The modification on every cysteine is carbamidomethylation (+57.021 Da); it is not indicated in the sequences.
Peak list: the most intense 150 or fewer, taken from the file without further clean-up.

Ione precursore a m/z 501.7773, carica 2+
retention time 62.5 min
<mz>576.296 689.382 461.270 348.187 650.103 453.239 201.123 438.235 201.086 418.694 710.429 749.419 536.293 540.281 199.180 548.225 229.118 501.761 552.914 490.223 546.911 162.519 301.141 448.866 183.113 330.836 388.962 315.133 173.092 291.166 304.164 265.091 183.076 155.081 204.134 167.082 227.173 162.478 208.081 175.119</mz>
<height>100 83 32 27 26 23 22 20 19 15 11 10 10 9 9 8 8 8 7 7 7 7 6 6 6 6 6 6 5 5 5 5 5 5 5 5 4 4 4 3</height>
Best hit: EAILDLGSGK (confidence 0.99)
Calculated mass: 1001.5393 Da
Error: +0.7 ppm
Intensity explained: 58%
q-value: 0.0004
Observed mass: 1001.540 Da
Order taken from the database: E1-A2, G9-K10
Ions assigned:
204.134: y2+
291.166: y3+
348.187: y4+
461.270: y5+
576.296: y6+
689.382: y7+
201.086: b2+
183.076: b2-H2O+
173.092: a2+
199.180: IL-CO internal
201.123: LD-CO internal
227.173: IL internal
229.118: LD internal

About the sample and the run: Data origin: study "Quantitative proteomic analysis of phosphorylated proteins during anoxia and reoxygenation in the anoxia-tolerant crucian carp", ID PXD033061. Species: Carassius carassius. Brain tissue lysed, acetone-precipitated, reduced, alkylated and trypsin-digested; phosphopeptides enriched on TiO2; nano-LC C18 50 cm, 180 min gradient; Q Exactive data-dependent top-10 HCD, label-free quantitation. Sample details: material: brain; extract: phosphopeptides (TiO2 enrichment). Digested with trypsin. Data acquired on Q Exactive.